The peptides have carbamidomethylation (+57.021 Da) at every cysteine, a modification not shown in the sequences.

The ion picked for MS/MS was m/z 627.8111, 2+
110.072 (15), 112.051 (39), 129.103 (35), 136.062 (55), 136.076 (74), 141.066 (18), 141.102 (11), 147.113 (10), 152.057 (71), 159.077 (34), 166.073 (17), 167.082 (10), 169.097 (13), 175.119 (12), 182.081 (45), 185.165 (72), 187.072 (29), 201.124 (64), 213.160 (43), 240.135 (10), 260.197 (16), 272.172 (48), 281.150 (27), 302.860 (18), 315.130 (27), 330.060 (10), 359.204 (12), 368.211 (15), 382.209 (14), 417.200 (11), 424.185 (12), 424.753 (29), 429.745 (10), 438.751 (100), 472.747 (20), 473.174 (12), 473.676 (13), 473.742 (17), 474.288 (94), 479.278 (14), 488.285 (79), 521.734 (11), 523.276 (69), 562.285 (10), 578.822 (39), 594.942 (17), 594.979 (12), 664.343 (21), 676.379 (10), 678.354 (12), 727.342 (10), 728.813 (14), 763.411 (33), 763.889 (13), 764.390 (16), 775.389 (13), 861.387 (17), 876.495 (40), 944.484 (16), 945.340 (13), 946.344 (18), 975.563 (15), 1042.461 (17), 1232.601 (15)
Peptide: VLS(+79.97)HKESLVY
Reliability: possible
Could also be: VLSHKES(+79.97)LVY (unlikely)
Too few site-determining ions to place the modification firmly.
Annotation under the best match: 110.072 is Imm-H, 136.076 is Imm-Y, 182.081 is y1, 185.165 is a2, 213.160 is b2, 281.150 is y2, 382.209 is b7-H3PO4²⁺, 438.751 is b8-H3PO4²⁺, 472.747 is y8-H3PO4²⁺, 488.285 is b9-H3PO4²⁺, 521.734 is y8²⁺, 578.822 is prec-H3PO4²⁺, 676.379 is b6-H3PO4, 763.411 is b7-H3PO4, 861.387 is b7, 876.495 is b8-H3PO4, 944.484 is y8-H3PO4, 975.563 is b9-H3PO4, 1042.461 is y8

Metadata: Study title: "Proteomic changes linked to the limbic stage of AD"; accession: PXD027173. The biological source of the sample is Homo sapiens. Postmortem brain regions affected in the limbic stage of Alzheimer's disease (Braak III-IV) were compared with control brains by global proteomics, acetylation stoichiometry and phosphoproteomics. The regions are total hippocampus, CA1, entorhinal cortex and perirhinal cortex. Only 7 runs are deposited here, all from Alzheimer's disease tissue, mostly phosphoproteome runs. Cryostat sections lysed in SDS/DTT, alkylated, ethanol precipitated; lysines chemically acetylated with NAS-d3 for global/acetylome, or Fe(III)-IMAC phosphopeptide enrichment; tryptic digestion; nanoLC C18 on Q Exactive HF-X, top20 or top15 DDA. The sample: material: brain tissue, entorhinal cortex; clinical group: Alzheimer's disease (Braak stage III-IV); extract: Fe(III)-IMAC phosphopeptide enrichment. The digestion used trypsin. Fragmented by HCD.